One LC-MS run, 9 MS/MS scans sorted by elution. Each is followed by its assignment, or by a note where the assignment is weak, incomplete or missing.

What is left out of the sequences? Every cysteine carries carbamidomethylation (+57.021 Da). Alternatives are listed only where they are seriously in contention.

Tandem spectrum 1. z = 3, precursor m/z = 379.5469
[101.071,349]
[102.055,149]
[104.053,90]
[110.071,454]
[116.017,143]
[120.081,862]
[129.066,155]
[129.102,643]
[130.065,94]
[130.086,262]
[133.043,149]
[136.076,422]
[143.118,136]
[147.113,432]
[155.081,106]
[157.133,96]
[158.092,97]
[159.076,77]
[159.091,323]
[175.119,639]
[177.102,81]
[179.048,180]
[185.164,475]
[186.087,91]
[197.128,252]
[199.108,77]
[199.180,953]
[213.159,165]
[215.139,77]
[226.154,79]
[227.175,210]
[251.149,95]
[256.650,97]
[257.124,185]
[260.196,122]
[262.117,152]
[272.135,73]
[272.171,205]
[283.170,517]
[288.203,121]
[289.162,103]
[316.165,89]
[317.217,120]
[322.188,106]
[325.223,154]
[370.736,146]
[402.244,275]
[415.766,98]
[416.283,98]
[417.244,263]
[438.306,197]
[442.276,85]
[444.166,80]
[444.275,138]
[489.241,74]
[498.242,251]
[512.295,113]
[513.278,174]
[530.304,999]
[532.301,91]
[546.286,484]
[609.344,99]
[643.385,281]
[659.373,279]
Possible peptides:
#1 KPVIAAIHGAC - 90%
Elemental formula: C50H85N15O13S
Mass error: +1.5 ppm
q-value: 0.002
Precursor neutral mass: 1135.619 Da
Residues whose order the peaks leave open: K1-P2, A5-I7
Peak identities:
[101.071,349] <unassigned>
[102.055,149] <unassigned>
[104.053,90] <unassigned>
[110.071,454] <imm H>
[116.017,143] <unassigned>
[120.081,862] <unassigned>
[129.066,155] <unassigned>
[129.102,643] <unassigned>
[130.065,94] <unassigned>
[130.086,262] <unassigned>
[133.043,149] <imm C(cam)>
[136.076,422] <unassigned>
[143.118,136] <unassigned>
[147.113,432] <unassigned>
[155.081,106] <unassigned>
[157.133,96] <unassigned>
[158.092,97] <unassigned>
[159.076,77] <unassigned>
[159.091,323] <unassigned>
[175.119,639] <unassigned>
[177.102,81] <unassigned>
[179.048,180] <y1>
[185.164,475] <unassigned>
[186.087,91] <unassigned>
[197.128,252] <unassigned>
[199.108,77] <unassigned>
[199.180,953] <unassigned>
[213.159,165] <unassigned>
[215.139,77] <unassigned>
[226.154,79] <b2>
[227.175,210] <unassigned>
[251.149,95] <unassigned>
[256.650,97] <unassigned>
[257.124,185] <unassigned>
[260.196,122] <unassigned>
[262.117,152] <unassigned>
[272.135,73] <unassigned>
[272.171,205] <unassigned>
[283.170,517] <unassigned>
[288.203,121] <unassigned>
[289.162,103] <unassigned>
[316.165,89] <unassigned>
[317.217,120] <unassigned>
[322.188,106] <unassigned>
[325.223,154] <b3>
[370.736,146] <unassigned>
[402.244,275] <unassigned>
[415.766,98] <b8^2>
[416.283,98] <unassigned>
[417.244,263] <unassigned>
[438.306,197] <b4>
[442.276,85] <unassigned>
[444.166,80] <y4>
[444.275,138] <b9^2>
[489.241,74] <unassigned>
[498.242,251] <unassigned>
[512.295,113] <unassigned>
[513.278,174] <unassigned>
[530.304,999] <unassigned>
[532.301,91] <unassigned>
[546.286,484] <unassigned>
[609.344,99] <unassigned>
[643.385,281] <unassigned>
[659.373,279] <unassigned>

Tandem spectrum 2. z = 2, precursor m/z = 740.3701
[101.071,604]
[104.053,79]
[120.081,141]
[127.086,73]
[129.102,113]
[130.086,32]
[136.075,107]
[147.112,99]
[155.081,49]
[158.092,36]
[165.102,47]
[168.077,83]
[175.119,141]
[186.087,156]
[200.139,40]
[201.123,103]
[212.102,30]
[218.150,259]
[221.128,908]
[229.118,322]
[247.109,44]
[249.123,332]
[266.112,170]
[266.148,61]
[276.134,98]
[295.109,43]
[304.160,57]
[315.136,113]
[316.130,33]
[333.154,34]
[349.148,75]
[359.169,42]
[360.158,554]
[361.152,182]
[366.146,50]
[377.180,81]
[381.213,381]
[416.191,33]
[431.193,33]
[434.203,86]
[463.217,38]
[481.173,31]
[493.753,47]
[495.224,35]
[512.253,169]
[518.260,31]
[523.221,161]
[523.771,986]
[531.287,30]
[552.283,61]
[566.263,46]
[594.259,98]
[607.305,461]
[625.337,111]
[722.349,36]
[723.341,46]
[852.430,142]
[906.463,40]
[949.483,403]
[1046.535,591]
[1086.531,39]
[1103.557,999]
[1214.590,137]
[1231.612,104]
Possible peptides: no reliable match
Precursor neutral mass: 1478.726 Da

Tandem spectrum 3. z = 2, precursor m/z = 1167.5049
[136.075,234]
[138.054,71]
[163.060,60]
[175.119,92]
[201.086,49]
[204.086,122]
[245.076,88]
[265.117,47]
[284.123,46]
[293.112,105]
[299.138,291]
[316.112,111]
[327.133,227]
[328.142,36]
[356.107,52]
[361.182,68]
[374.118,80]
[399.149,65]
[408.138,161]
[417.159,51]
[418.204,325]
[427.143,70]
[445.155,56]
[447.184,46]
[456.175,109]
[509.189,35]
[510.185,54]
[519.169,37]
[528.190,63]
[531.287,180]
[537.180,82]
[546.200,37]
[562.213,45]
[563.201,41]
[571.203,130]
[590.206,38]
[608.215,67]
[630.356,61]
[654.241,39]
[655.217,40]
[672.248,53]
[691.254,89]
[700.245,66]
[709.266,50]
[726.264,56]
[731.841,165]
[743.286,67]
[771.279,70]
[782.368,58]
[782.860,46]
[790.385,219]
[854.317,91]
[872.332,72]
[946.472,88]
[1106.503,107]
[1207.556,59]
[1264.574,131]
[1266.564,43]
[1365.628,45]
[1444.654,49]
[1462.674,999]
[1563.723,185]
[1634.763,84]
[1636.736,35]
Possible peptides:
#1 YYEDEATPTGTCGVCVLGGER - 99%
Elemental formula: C97H148N26O37S2
Mass error: +0.5 ppm
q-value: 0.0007
Precursor neutral mass: 2332.995 Da
Residues whose order the peaks leave open: G13-V14, G19-E20
Peak identities:
[136.075,234] <imm Y>
[138.054,71] <unassigned>
[163.060,60] <unassigned>
[175.119,92] <y1>
[201.086,49] <internal EA>
[204.086,122] <unassigned>
[245.076,88] <internal ED>
[265.117,47] <internal YE-CO>
[284.123,46] <unassigned>
[293.112,105] <internal YE>
[299.138,291] <a2>
[316.112,111] <internal DEA>
[327.133,227] <b2>
[328.142,36] <unassigned>
[356.107,52] <internal EDE-H2O>
[361.182,68] <y3>
[374.118,80] <internal EDE>
[399.149,65] <unassigned>
[408.138,161] <internal YED>
[417.159,51] <internal DEAT>
[418.204,325] <y4>
[427.143,70] <unassigned>
[445.155,56] <internal EDEA>
[447.184,46] <unassigned>
[456.175,109] <b3>
[509.189,35] <unassigned>
[510.185,54] <unassigned>
[519.169,37] <unassigned>
[528.190,63] <unassigned>
[531.287,180] <y5>
[537.180,82] <internal YEDE>
[546.200,37] <unassigned>
[562.213,45] <unassigned>
[563.201,41] <unassigned>
[571.203,130] <b4>
[590.206,38] <unassigned>
[608.215,67] <unassigned>
[630.356,61] <y6>
[654.241,39] <unassigned>
[655.217,40] <unassigned>
[672.248,53] <a5>
[691.254,89] <unassigned>
[700.245,66] <b5>
[709.266,50] <unassigned>
[726.264,56] <unassigned>
[731.841,165] <y14^2>
[743.286,67] <a6>
[771.279,70] <b6>
[782.368,58] <y15^2>
[782.860,46] <unassigned>
[790.385,219] <y7>
[854.317,91] <b7-H2O>
[872.332,72] <b7>
[946.472,88] <y9>
[1106.503,107] <y10>
[1207.556,59] <y11>
[1264.574,131] <y12>
[1266.564,43] <unassigned>
[1365.628,45] <y13>
[1444.654,49] <y14-H2O>
[1462.674,999] <y14>
[1563.723,185] <y15>
[1634.763,84] <y16>
[1636.736,35] <unassigned>

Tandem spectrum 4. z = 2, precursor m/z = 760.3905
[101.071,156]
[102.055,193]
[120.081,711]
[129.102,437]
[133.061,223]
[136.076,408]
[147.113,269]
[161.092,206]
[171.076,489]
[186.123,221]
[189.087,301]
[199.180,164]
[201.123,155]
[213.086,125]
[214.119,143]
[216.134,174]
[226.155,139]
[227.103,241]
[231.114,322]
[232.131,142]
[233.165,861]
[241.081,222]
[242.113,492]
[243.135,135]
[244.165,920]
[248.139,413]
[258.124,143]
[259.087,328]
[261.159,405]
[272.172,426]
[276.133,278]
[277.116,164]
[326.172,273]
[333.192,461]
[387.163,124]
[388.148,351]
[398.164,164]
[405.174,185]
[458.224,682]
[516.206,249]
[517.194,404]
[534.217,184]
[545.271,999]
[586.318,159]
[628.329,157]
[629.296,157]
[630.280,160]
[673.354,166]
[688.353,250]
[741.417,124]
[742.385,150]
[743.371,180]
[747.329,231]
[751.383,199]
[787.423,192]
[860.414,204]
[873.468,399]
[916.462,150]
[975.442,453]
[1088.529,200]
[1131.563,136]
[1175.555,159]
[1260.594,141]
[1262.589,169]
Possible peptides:
#1 QFEEILSSKPEVN - 90%
Elemental formula: C67H106N16O24
Mass error: +6.5 ppm
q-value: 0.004
Precursor neutral mass: 1518.766 Da
Residues whose order the peaks leave open: Q1-F2, L6-S7, P10-E11
Peak identities:
[101.071,156] <a1>
[102.055,193] <imm E>
[120.081,711] <imm F>
[129.102,437] <unassigned>
[133.061,223] <y1>
[136.076,408] <unassigned>
[147.113,269] <unassigned>
[161.092,206] <unassigned>
[171.076,489] <unassigned>
[186.123,221] <unassigned>
[189.087,301] <unassigned>
[199.180,164] <unassigned>
[201.123,155] <unassigned>
[213.086,125] <unassigned>
[214.119,143] <y2-H2O>
[216.134,174] <unassigned>
[226.155,139] <unassigned>
[227.103,241] <unassigned>
[231.114,322] <unassigned>
[232.131,142] <y2>
[233.165,861] <unassigned>
[241.081,222] <unassigned>
[242.113,492] <unassigned>
[243.135,135] <unassigned>
[244.165,920] <unassigned>
[248.139,413] <a2>
[258.124,143] <b2-H2O>
[259.087,328] <unassigned>
[261.159,405] <unassigned>
[272.172,426] <unassigned>
[276.133,278] <b2>
[277.116,164] <unassigned>
[326.172,273] <internal PEV>
[333.192,461] <unassigned>
[387.163,124] <b3-H2O>
[388.148,351] <b3-NH3>
[398.164,164] <unassigned>
[405.174,185] <b3>
[458.224,682] <y4>
[516.206,249] <b4-H2O>
[517.194,404] <b4-NH3>
[534.217,184] <b4>
[545.271,999] <unassigned>
[586.318,159] <y5>
[628.329,157] <unassigned>
[629.296,157] <b5-H2O>
[630.280,160] <b5-NH3>
[673.354,166] <y6>
[688.353,250] <unassigned>
[741.417,124] <unassigned>
[742.385,150] <b6-H2O>
[743.371,180] <unassigned>
[747.329,231] <unassigned>
[751.383,199] <precursor-H2O^2>
[787.423,192] <unassigned>
[860.414,204] <unassigned>
[873.468,399] <y8>
[916.462,150] <unassigned>
[975.442,453] <unassigned>
[1088.529,200] <unassigned>
[1131.563,136] <unassigned>
[1175.555,159] <unassigned>
[1260.594,141] <unassigned>
[1262.589,169] <unassigned>

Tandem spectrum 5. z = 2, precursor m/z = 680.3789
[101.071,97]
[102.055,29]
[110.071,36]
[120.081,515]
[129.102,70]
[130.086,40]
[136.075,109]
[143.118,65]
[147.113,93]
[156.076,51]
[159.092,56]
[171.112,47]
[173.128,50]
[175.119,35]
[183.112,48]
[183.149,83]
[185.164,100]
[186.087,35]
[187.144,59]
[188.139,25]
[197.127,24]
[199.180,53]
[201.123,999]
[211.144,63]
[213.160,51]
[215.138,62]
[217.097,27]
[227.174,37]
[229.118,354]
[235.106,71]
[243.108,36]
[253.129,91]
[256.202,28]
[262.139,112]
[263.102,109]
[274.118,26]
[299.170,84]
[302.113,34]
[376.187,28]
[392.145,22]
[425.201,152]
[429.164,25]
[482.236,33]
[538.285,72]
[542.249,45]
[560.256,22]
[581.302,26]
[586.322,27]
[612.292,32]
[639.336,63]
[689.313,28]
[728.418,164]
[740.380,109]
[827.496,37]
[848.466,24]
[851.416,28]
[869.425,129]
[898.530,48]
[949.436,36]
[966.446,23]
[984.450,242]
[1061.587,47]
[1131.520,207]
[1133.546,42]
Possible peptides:
#1 IGQYAVPILEEK - 85%
Elemental formula: C63H102N14O19
Mass error: -1.0 ppm
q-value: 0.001
Precursor neutral mass: 1358.743 Da
Residues whose order the peaks leave open: I1-G2, P7-E11
Peak identities:
[101.071,97] <imm Q>
[102.055,29] <imm E>
[110.071,36] <unassigned>
[120.081,515] <unassigned>
[129.102,70] <y1-H2O>
[130.086,40] <y1-NH3>
[136.075,109] <imm Y>
[143.118,65] <a2>
[147.113,93] <y1>
[156.076,51] <unassigned>
[159.092,56] <unassigned>
[171.112,47] <b2>
[173.128,50] <unassigned>
[175.119,35] <unassigned>
[183.112,48] <unassigned>
[183.149,83] <unassigned>
[185.164,100] <unassigned>
[186.087,35] <unassigned>
[187.144,59] <unassigned>
[188.139,25] <unassigned>
[197.127,24] <unassigned>
[199.180,53] <unassigned>
[201.123,999] <unassigned>
[211.144,63] <unassigned>
[213.160,51] <unassigned>
[215.138,62] <unassigned>
[217.097,27] <unassigned>
[227.174,37] <unassigned>
[229.118,354] <unassigned>
[235.106,71] <unassigned>
[243.108,36] <unassigned>
[253.129,91] <unassigned>
[256.202,28] <unassigned>
[262.139,112] <unassigned>
[263.102,109] <unassigned>
[274.118,26] <unassigned>
[299.170,84] <b3>
[302.113,34] <unassigned>
[376.187,28] <unassigned>
[392.145,22] <unassigned>
[425.201,152] <unassigned>
[429.164,25] <unassigned>
[482.236,33] <unassigned>
[538.285,72] <unassigned>
[542.249,45] <unassigned>
[560.256,22] <unassigned>
[581.302,26] <unassigned>
[586.322,27] <y10-H2O^2>
[612.292,32] <unassigned>
[639.336,63] <unassigned>
[689.313,28] <unassigned>
[728.418,164] <y6>
[740.380,109] <unassigned>
[827.496,37] <y7>
[848.466,24] <unassigned>
[851.416,28] <unassigned>
[869.425,129] <unassigned>
[898.530,48] <y8>
[949.436,36] <unassigned>
[966.446,23] <unassigned>
[984.450,242] <unassigned>
[1061.587,47] <y9>
[1131.520,207] <unassigned>
[1133.546,42] <unassigned>

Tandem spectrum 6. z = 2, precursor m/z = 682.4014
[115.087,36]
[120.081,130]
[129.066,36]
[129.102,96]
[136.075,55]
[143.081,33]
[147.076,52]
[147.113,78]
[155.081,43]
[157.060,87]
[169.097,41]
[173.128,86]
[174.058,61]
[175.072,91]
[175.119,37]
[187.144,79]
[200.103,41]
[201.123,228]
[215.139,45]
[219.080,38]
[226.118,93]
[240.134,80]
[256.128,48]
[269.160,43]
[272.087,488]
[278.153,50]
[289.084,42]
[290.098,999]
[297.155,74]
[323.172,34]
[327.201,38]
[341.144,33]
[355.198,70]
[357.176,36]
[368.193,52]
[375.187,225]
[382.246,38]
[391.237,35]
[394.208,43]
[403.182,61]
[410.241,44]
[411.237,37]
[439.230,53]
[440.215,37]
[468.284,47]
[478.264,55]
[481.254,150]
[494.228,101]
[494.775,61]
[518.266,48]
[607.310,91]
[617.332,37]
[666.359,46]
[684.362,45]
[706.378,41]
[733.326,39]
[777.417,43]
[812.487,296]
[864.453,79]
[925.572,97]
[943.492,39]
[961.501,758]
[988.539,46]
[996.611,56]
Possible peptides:
#1 AAGPAALPENVLLK - 85%
Elemental formula: C62H106N16O18
Mass error: +0.8 ppm
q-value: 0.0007
Precursor neutral mass: 1362.788 Da
Residues whose order the peaks leave open: P8-L13
Peak identities:
[115.087,36] <a2>
[120.081,130] <unassigned>
[129.066,36] <unassigned>
[129.102,96] <y1-H2O>
[136.075,55] <unassigned>
[143.081,33] <b2>
[147.076,52] <unassigned>
[147.113,78] <y1>
[155.081,43] <unassigned>
[157.060,87] <unassigned>
[169.097,41] <unassigned>
[173.128,86] <unassigned>
[174.058,61] <unassigned>
[175.072,91] <unassigned>
[175.119,37] <unassigned>
[187.144,79] <unassigned>
[200.103,41] <b3>
[201.123,228] <unassigned>
[215.139,45] <unassigned>
[219.080,38] <unassigned>
[226.118,93] <unassigned>
[240.134,80] <unassigned>
[256.128,48] <unassigned>
[269.160,43] <a4>
[272.087,488] <unassigned>
[278.153,50] <unassigned>
[289.084,42] <unassigned>
[290.098,999] <unassigned>
[297.155,74] <b4>
[323.172,34] <unassigned>
[327.201,38] <unassigned>
[341.144,33] <unassigned>
[355.198,70] <unassigned>
[357.176,36] <unassigned>
[368.193,52] <b5>
[375.187,225] <unassigned>
[382.246,38] <unassigned>
[391.237,35] <unassigned>
[394.208,43] <unassigned>
[403.182,61] <unassigned>
[410.241,44] <unassigned>
[411.237,37] <a6>
[439.230,53] <b6>
[440.215,37] <unassigned>
[468.284,47] <unassigned>
[478.264,55] <unassigned>
[481.254,150] <unassigned>
[494.228,101] <unassigned>
[494.775,61] <unassigned>
[518.266,48] <unassigned>
[607.310,91] <unassigned>
[617.332,37] <unassigned>
[666.359,46] <unassigned>
[684.362,45] <unassigned>
[706.378,41] <unassigned>
[733.326,39] <unassigned>
[777.417,43] <unassigned>
[812.487,296] <y7>
[864.453,79] <unassigned>
[925.572,97] <y8>
[943.492,39] <unassigned>
[961.501,758] <unassigned>
[988.539,46] <unassigned>
[996.611,56] <y9>

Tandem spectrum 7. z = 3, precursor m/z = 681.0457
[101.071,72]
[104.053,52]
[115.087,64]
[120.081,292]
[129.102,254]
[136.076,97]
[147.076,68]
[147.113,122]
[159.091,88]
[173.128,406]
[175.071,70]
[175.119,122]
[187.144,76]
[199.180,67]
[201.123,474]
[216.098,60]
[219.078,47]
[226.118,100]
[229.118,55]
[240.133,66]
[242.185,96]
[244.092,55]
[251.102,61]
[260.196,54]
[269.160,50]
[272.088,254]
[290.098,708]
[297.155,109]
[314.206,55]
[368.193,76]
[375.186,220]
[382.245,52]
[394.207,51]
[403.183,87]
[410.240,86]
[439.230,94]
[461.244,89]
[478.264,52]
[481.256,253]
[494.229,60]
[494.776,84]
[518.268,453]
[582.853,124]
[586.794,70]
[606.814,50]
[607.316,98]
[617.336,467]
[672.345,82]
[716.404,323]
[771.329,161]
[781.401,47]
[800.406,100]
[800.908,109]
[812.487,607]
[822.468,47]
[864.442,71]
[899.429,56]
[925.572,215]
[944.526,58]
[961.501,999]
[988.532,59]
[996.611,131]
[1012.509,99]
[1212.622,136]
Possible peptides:
#1 TVLKPPGEFGADIVVGSAQR - 90%
Elemental formula: C91H149N25O28
Mass error: +7.3 ppm
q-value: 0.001
Precursor neutral mass: 2040.115 Da
Residues whose order the peaks leave open: T1-V2, P5-E8, F9-A11, S17-Q19
Peak identities:
[101.071,72] <imm Q>
[104.053,52] <unassigned>
[115.087,64] <unassigned>
[120.081,292] <imm F>
[129.102,254] <unassigned>
[136.076,97] <unassigned>
[147.076,68] <unassigned>
[147.113,122] <unassigned>
[159.091,88] <unassigned>
[173.128,406] <a2>
[175.071,70] <unassigned>
[175.119,122] <y1>
[187.144,76] <unassigned>
[199.180,67] <unassigned>
[201.123,474] <b2>
[216.098,60] <internal GSA>
[219.078,47] <unassigned>
[226.118,100] <unassigned>
[229.118,55] <unassigned>
[240.133,66] <unassigned>
[242.185,96] <unassigned>
[244.092,55] <internal GAD>
[251.102,61] <unassigned>
[260.196,54] <unassigned>
[269.160,50] <unassigned>
[272.088,254] <unassigned>
[290.098,708] <unassigned>
[297.155,109] <unassigned>
[314.206,55] <b3>
[368.193,76] <unassigned>
[375.186,220] <unassigned>
[382.245,52] <unassigned>
[394.207,51] <unassigned>
[403.183,87] <unassigned>
[410.240,86] <unassigned>
[439.230,94] <unassigned>
[461.244,89] <y4>
[478.264,52] <unassigned>
[481.256,253] <unassigned>
[494.229,60] <unassigned>
[494.776,84] <unassigned>
[518.268,453] <y5>
[582.853,124] <unassigned>
[586.794,70] <unassigned>
[606.814,50] <b12^2>
[607.316,98] <unassigned>
[617.336,467] <y6>
[672.345,82] <unassigned>
[716.404,323] <y7>
[771.329,161] <unassigned>
[781.401,47] <unassigned>
[800.406,100] <y16^2>
[800.908,109] <y16^2 M+1>
[812.487,607] <unassigned>
[822.468,47] <b8>
[864.442,71] <unassigned>
[899.429,56] <unassigned>
[925.572,215] <unassigned>
[944.526,58] <y9>
[961.501,999] <unassigned>
[988.532,59] <unassigned>
[996.611,131] <unassigned>
[1012.509,99] <unassigned>
[1212.622,136] <b12>

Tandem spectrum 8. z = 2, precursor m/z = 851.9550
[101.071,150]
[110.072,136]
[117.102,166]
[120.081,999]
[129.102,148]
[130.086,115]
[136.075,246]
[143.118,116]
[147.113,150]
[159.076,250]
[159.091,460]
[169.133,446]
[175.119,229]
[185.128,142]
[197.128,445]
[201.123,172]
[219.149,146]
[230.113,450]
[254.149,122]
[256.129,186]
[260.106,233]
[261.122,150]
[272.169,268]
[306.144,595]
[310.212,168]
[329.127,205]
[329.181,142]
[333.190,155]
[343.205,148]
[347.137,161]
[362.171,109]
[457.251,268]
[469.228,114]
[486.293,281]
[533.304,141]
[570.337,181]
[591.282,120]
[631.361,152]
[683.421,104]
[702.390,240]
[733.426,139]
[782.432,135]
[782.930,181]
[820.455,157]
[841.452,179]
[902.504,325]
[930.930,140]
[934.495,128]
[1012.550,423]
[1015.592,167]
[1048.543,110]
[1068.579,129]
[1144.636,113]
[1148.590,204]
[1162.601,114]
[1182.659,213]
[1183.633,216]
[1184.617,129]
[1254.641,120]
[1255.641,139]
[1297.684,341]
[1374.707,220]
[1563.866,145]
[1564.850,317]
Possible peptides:
#1 SAFVDGINNTLINAPR via the M+1 peak - 99%
Elemental formula: C74H120N22O24
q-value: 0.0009
Precursor neutral mass: 1701.895 Da (M+1 peak)
Residues whose order the peaks leave open: S1-A2, G6-I7, N8-T10
Peak identities:
[101.071,150] <unassigned>
[110.072,136] <unassigned>
[117.102,166] <unassigned>
[120.081,999] <imm F>
[129.102,148] <unassigned>
[130.086,115] <unassigned>
[136.075,246] <unassigned>
[143.118,116] <unassigned>
[147.113,150] <unassigned>
[159.076,250] <b2>
[159.091,460] <unassigned>
[169.133,446] <unassigned>
[175.119,229] <y1>
[185.128,142] <unassigned>
[197.128,445] <unassigned>
[201.123,172] <unassigned>
[219.149,146] <unassigned>
[230.113,450] <unassigned>
[254.149,122] <unassigned>
[256.129,186] <unassigned>
[260.106,233] <unassigned>
[261.122,150] <unassigned>
[272.169,268] <y2>
[306.144,595] <b3>
[310.212,168] <unassigned>
[329.127,205] <unassigned>
[329.181,142] <internal NTL>
[333.190,155] <unassigned>
[343.205,148] <y3>
[347.137,161] <unassigned>
[362.171,109] <internal FVD>
[457.251,268] <y4>
[469.228,114] <unassigned>
[486.293,281] <unassigned>
[533.304,141] <unassigned>
[570.337,181] <y5>
[591.282,120] <unassigned>
[631.361,152] <unassigned>
[683.421,104] <y6>
[702.390,240] <unassigned>
[733.426,139] <unassigned>
[782.432,135] <unassigned>
[782.930,181] <unassigned>
[820.455,157] <unassigned>
[841.452,179] <unassigned>
[902.504,325] <unassigned>
[930.930,140] <unassigned>
[934.495,128] <unassigned>
[1012.550,423] <y9>
[1015.592,167] <unassigned>
[1048.543,110] <unassigned>
[1068.579,129] <unassigned>
[1144.636,113] <unassigned>
[1148.590,204] <unassigned>
[1162.601,114] <unassigned>
[1182.659,213] <y11>
[1183.633,216] <unassigned>
[1184.617,129] <unassigned>
[1254.641,120] <unassigned>
[1255.641,139] <unassigned>
[1297.684,341] <y12>
[1374.707,220] <unassigned>
[1563.866,145] <unassigned>
[1564.850,317] <unassigned>

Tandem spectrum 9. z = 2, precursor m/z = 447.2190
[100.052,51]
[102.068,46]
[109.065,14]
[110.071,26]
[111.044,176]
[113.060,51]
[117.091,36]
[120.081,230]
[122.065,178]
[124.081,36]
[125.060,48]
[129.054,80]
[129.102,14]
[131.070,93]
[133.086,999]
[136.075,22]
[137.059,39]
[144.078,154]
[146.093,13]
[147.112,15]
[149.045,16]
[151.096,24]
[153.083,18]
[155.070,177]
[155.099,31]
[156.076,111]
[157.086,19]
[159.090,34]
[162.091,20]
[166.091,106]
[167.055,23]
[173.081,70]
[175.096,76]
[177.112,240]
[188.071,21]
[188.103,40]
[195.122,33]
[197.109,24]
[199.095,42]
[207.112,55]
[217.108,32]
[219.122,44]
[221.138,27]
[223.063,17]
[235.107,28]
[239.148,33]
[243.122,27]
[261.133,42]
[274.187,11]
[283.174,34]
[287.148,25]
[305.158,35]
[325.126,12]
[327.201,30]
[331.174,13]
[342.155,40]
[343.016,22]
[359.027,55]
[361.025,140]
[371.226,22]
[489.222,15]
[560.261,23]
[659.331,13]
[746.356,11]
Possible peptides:
#1 FSVAFWH - 90%
Elemental formula: C46H56N10O9
Mass error: +0.3 ppm
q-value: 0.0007
Precursor neutral mass: 892.423 Da
Residues whose order the peaks leave open: none
Peak identities:
[100.052,51] <unassigned>
[102.068,46] <unassigned>
[109.065,14] <unassigned>
[110.071,26] <imm H>
[111.044,176] <unassigned>
[113.060,51] <unassigned>
[117.091,36] <unassigned>
[120.081,230] <imm F>
[122.065,178] <unassigned>
[124.081,36] <unassigned>
[125.060,48] <unassigned>
[129.054,80] <unassigned>
[129.102,14] <unassigned>
[131.070,93] <unassigned>
[133.086,999] <unassigned>
[136.075,22] <unassigned>
[137.059,39] <unassigned>
[144.078,154] <unassigned>
[146.093,13] <unassigned>
[147.112,15] <unassigned>
[149.045,16] <unassigned>
[151.096,24] <unassigned>
[153.083,18] <unassigned>
[155.070,177] <unassigned>
[155.099,31] <unassigned>
[156.076,111] <y1>
[157.086,19] <unassigned>
[159.090,34] <imm W>
[162.091,20] <unassigned>
[166.091,106] <unassigned>
[167.055,23] <unassigned>
[173.081,70] <unassigned>
[175.096,76] <unassigned>
[177.112,240] <unassigned>
[188.071,21] <unassigned>
[188.103,40] <unassigned>
[195.122,33] <unassigned>
[197.109,24] <unassigned>
[199.095,42] <unassigned>
[207.112,55] <a2>
[217.108,32] <unassigned>
[219.122,44] <unassigned>
[221.138,27] <unassigned>
[223.063,17] <unassigned>
[235.107,28] <b2>
[239.148,33] <unassigned>
[243.122,27] <unassigned>
[261.133,42] <unassigned>
[274.187,11] <unassigned>
[283.174,34] <unassigned>
[287.148,25] <unassigned>
[305.158,35] <unassigned>
[325.126,12] <unassigned>
[327.201,30] <unassigned>
[331.174,13] <unassigned>
[342.155,40] <y2>
[343.016,22] <unassigned>
[359.027,55] <unassigned>
[361.025,140] <unassigned>
[371.226,22] <unassigned>
[489.222,15] <y3>
[560.261,23] <y4>
[659.331,13] <y5>
[746.356,11] <y6>

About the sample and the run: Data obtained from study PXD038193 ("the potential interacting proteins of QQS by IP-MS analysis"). The specimen is from Arabidopsis thaliana. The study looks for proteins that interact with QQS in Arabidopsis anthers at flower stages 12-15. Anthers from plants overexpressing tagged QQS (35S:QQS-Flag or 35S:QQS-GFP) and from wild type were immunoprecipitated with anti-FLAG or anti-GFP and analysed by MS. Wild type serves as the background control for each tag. Peptides were produced with trypsin as the protease. MS2 spectra: HCD, acquired on LTQ.